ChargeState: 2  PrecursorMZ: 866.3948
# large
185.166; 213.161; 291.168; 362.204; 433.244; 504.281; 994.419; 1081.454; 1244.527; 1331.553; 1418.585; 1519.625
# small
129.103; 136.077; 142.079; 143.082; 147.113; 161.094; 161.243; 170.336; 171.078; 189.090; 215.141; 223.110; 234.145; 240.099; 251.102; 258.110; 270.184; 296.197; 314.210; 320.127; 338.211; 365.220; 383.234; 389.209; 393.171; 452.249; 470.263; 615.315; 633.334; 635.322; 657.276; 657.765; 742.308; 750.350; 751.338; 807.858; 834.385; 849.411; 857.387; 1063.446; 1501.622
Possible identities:
  VLTSSYSEDDMAAAGSK	high, 99%
PTMs: none | Precursor mass error: +4.7 ppm | Matched intensity: 91% | Bonds covered: 14 of 16 | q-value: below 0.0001 | From protein: HTH-type transcriptional regulator CysL (DEACI_0455, A0A8S0XAH7)
Annotation:
m/z 147.113: y_1
m/z 234.145: y_2
m/z 291.168: y_3
m/z 362.204: y_4
m/z 433.244: y_5
m/z 504.281: y_6
m/z 635.322: y_7
m/z 750.350: y_8
m/z 994.419: y_10
m/z 1081.454: y_11
m/z 1244.527: y_12
m/z 1331.553: y_13
m/z 1418.585: y_14
m/z 1519.625: y_15
m/z 213.161: b_2
m/z 314.210: b_3
m/z 129.103: y_1-18
m/z 1063.446: y_11-18
m/z 657.276: y_13-18^2+
m/z 657.765: y_13-17^2+
m/z 1501.622: y_15-18
m/z 807.858: y_16-18^2+
m/z 296.197: b_3-18
m/z 383.234: b_4-18
m/z 470.263: b_5-18
m/z 633.334: b_6-18
m/z 849.411: b_8-18
m/z 185.166: a_2
m/z 857.387: parent-18^2+
m/z 143.082: int. AA
m/z 161.094: int. TS-28
m/z 171.078: int. TS-18
m/z 189.090: int. TS
m/z 215.141: int. LT
m/z 223.110: int. SY-28
m/z 251.102: int. SY
m/z 389.209: int. LTSS
m/z 136.077: imm. Y

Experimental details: Sample: Acididesulfobacillus acetoxydans. The sample: strain: DSM 29876; material: cells; medium: anoxic basal medium with glycerol and yeast extract; time: mid-exponential phase; treatment: nitrate as electron acceptor (20 mM nitrate). The protease here was trypsin. The instrument was Orbitrap Exploris 480, and the fragmentation method was HCD.